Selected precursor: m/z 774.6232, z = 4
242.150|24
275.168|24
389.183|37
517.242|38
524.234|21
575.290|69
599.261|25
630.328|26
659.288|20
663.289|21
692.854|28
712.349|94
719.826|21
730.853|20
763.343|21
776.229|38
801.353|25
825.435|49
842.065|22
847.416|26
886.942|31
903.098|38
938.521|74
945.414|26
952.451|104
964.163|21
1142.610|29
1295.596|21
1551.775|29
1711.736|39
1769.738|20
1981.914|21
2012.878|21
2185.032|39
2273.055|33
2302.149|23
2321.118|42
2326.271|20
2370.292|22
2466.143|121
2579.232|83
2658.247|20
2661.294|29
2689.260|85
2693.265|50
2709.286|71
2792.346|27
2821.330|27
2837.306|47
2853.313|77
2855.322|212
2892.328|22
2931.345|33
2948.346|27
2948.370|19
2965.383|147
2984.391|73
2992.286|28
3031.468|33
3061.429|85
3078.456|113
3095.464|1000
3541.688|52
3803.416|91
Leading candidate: LQM(ox)QIGSHEHFNSWNQGFIIHHYAGK
Estimated confidence: 0.99
Formula: C140H199N41O38S
Calculated mass: 3094.4620 Da
Error: +0.5 ppm
Bond coverage: 16 of 25
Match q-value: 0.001
Protein: Unconventional myosin-Ie (Myo1e, E9Q634)
Residues: 485-510
Protein's organism: Mus musculus
Observed mass: 3094.464 Da
Residues the ladder does not order: L1-Q2, G6-H8, E9-N12, N15-Q16, G17-F18, G25-K26
Peaks accounted for: 242.150 is b2; 275.168 is y3; 389.183 is b3; 517.242 is b4; 575.290 is y5; 630.328 is b5; 692.854 is y12 2+; 712.349 is y6; 719.826 is b12 2+; 763.343 is b13 2+; 825.435 is y7; 903.098 is y23 3+; 938.521 is y8; 1142.610 is y10; 1711.736 is b14; 2185.032 is y18; 2466.143 is y21; 2579.232 is y22; 2658.247 is b22; 2689.260 is y23-H2O; 2821.330 is b23; 2837.306 is y24-NH3; 2892.328 is b24; 2931.345 is b25-H2O; 2965.383 is y25-NH3; 3095.464 is precursor

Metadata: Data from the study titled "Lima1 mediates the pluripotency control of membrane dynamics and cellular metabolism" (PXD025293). The sample comes from Mus musculus. The sample: treatment: proximity-dependent biotinylation of Lima1 interactors; extract: anti-biotin antibody enrichment of biotinylated peptides. Proteins were cut into peptides with trypsin. The measurements were made on timsTOF Pro. Fragment m/z values are singly charged equivalents where a charge could be assigned, and as recorded otherwise.